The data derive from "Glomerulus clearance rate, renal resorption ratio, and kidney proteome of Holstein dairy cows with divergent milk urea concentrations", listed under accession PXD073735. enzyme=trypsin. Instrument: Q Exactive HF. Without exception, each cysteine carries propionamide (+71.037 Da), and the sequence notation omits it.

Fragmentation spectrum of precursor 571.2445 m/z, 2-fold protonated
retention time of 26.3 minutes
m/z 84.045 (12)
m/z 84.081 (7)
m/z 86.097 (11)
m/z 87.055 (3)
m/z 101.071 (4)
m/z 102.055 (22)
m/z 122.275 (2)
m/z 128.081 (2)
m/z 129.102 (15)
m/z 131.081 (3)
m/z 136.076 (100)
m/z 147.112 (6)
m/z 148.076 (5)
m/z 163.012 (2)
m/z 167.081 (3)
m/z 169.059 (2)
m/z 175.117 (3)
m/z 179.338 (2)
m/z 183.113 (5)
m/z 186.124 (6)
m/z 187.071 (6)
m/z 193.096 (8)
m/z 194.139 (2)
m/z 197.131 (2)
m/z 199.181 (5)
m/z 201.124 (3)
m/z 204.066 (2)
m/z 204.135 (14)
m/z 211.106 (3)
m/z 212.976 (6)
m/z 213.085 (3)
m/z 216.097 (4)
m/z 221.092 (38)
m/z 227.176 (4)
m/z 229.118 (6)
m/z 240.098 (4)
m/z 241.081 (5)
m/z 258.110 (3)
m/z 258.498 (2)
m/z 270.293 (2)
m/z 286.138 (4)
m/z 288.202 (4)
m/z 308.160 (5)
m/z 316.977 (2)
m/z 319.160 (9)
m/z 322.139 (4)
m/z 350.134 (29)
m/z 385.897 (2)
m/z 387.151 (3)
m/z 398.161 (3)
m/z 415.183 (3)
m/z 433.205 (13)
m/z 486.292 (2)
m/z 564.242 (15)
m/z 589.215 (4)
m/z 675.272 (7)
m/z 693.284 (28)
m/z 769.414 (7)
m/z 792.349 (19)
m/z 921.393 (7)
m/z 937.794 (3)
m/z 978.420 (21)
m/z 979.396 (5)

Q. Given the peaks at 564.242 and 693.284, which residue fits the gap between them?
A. The observed gap, 129.042, agrees with the residue mass of glutamate (E), 129.043.

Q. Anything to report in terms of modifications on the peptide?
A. Negative.

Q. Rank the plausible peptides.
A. YGEVEMNDGK
Match probability: 99%

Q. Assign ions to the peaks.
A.
y1	147.112
y2	204.135
y3	319.160
y4	433.205
y5	564.242
y6	693.284
y7	792.349
y8	921.393
y9	978.420
b2	221.092
b3	350.134
y1-H2O	129.102
y2-H2O	186.124
y6-H2O	675.272
a2	193.096
a3	322.139
internal GE-H2O	169.059
internal GE	187.071
internal EV-CO	201.124
internal EV-H2O	211.106
internal EV	229.118
internal GEV	286.138
internal GEVE	415.183
imm(E-H2O)	84.045
imm(K-NH3)	84.081
imm(N)	87.055
imm(E)	102.055
imm(Y)	136.076

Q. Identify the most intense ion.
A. That peak, m/z 136.076, is imm(Y): the immonium ion of tyrosine.

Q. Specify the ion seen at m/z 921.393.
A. Assignment for m/z 921.393: y8, i.e. the last 8 residues (EVEMNDGK), charge 1+.

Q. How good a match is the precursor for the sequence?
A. The mass error is -1.1 ppm, as the calculated m/z is 571.2451.

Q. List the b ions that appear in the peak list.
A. b2 and b3.